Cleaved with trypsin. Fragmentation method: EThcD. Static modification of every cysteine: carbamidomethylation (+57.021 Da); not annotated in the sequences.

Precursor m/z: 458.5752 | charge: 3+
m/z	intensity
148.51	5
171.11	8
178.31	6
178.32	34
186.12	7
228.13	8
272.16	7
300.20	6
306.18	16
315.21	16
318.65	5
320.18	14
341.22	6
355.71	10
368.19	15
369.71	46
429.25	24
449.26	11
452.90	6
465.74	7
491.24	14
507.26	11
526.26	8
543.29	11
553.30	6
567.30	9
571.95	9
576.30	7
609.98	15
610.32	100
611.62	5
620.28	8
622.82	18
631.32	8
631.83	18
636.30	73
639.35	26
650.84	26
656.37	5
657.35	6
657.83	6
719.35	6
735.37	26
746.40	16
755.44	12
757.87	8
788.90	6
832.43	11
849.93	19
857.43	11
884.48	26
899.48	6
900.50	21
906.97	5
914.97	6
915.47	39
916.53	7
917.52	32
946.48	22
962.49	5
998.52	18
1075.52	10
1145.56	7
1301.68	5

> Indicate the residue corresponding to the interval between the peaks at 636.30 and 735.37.
Delta = 99.07; match: valine (V) (residue mass 99.07).

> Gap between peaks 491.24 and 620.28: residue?
Peak-to-peak difference 129.04; matches glutamate (E), residue mass 129.04.

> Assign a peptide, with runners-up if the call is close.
{"GKPENIVENM[Oxidation]VK": 0.99}

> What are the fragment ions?
b2 186.12, internal NI 228.13, c3 300.20, y5^2 318.65, b6^2 320.18, y6^2 368.19, b7^2 369.71, c4 429.25, precursor-17^3 452.90, z4 491.24, y4 507.26, b5 526.26, c5 543.29, internal PENIV 553.30, z5 620.28, c11^2 622.82, y5 636.30, b6 639.35, z11^2 650.84, c6 656.37, z6 719.35, y6 735.37, c7 755.44, z7 832.43, c8 884.48, z8 946.48, y8 962.49, c9 998.52, z9 1075.52, c10 1145.56, z11+1 1301.68

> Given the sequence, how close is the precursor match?
The error is +1.2 ppm, given a calculated m/z of 458.5746.

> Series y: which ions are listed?
y4, y5, y6 and y8.

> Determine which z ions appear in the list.
z4, z5, z6, z7, z8, z9 and z11.